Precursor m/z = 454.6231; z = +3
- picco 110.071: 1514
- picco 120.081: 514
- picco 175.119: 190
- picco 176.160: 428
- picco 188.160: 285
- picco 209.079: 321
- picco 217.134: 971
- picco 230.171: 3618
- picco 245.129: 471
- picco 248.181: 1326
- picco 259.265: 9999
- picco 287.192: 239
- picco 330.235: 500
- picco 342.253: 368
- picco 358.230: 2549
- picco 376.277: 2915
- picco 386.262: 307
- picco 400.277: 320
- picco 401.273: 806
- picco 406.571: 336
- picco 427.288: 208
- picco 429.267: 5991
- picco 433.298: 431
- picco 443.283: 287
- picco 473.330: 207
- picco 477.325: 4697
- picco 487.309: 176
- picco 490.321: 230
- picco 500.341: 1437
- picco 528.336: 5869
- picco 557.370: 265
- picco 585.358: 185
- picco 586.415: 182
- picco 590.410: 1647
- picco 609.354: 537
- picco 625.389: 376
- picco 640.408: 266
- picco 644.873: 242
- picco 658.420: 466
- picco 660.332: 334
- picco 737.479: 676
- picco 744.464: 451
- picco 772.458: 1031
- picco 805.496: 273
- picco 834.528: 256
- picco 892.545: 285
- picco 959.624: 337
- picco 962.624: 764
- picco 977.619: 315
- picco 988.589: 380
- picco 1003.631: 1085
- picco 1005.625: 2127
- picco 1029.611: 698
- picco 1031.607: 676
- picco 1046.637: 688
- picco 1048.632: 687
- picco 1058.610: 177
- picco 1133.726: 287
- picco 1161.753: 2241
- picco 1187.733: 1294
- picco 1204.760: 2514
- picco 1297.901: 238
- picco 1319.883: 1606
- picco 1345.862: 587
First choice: (tmt)-QAVPFITK(tmt)
Assignment confidence: 0.99
Modifications: a TMT 6/10/11-plex tag on the N-terminus and a TMT 6/10/11-plex tag on K8 | Theoretical neutral mass: 1360.8484 Da | Precursor mass error: -0.7 ppm | Matched intensity: 49% | Bond coverage: 7 of 7 | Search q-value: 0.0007 | Neutral mass: 1360.847 Da | Order not fixed by the main ion series: none
Labelled peaks: 429.267 is b2 | 528.336 is b3 | 477.325 is y2 | 230.171 is cleaved tag | 376.277 is y1 | 358.230 is b1 | 590.410 is y3 | 500.341 is a3 | 772.458 is b5 | 217.134 is int(PF-CO) | 401.273 is a2 | 737.479 is y4 | 120.081 is F immonium | 330.235 is a1 | 245.129 is int(PF) | 744.464 is a5 | 625.389 is b4 | 834.528 is y5 | 287.192 is y3-NH3(2+)

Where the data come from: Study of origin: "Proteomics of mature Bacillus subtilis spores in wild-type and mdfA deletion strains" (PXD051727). This sample is of Bacillus subtilis PY79 origin. The sample: strain: PY79; material: mature spores; extract: high pH reversed-phase peptide fraction; fraction: 7. Proteins were cut into peptides with trypsin. Acquisition was done on Orbitrap Fusion.